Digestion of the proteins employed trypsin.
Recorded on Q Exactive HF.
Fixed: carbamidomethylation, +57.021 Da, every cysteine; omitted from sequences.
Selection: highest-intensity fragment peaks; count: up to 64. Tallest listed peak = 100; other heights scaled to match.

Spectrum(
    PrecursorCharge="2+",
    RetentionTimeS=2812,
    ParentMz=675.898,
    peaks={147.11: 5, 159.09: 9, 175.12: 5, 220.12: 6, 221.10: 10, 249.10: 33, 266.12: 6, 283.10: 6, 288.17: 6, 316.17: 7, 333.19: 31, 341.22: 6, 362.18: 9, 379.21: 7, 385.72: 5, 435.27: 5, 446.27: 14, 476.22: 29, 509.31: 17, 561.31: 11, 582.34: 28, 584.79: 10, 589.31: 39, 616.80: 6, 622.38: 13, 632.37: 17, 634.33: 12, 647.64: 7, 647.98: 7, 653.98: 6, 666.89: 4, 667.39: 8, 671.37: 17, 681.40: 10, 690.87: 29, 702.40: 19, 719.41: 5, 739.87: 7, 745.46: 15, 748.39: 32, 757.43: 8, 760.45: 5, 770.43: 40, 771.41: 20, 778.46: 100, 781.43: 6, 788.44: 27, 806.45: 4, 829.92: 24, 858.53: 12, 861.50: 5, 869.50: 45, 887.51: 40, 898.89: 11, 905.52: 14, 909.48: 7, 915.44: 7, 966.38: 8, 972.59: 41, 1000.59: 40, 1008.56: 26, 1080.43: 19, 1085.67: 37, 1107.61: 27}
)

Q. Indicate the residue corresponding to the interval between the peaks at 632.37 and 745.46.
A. The residue matching the gap of 113.09 is leucine or isoleucine (L/I), residue mass 113.08.

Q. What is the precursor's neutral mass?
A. 1349.781 Da, where the mass equals 2 times (m/z − 1.00728).

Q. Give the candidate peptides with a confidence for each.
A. QHLNLLSVIWK (prob. 99%)

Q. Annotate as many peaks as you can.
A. 147.11 (y_1), 159.09 (imm. W), 249.10 (b_2-NH3), 266.12 (b_2), 316.17 (y_2-NH3), 333.19 (y_2), 341.22 (internal LNL), 362.18 (b_3-NH3), 379.21 (b_3), 446.27 (y_3), 476.22 (b_4-NH3), 589.31 (b_5-NH3), 632.37 (y_5), 666.89 (precursor-H2O 2+), 702.40 (b_6-NH3), 719.41 (b_6), 745.46 (y_6), 778.46 (a_7), 788.44 (b_7-H2O), 806.45 (b_7), 887.51 (b_8-H2O), 905.52 (b_8), 972.59 (y_8), 1000.59 (b_9-H2O), 1085.67 (y_9)

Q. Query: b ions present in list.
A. b2, b3, b6, b7 and b8.

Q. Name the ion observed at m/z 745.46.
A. That's y_6 at m/z 745.46, in other words the last 6 residues (LSVIWK), charge 1+.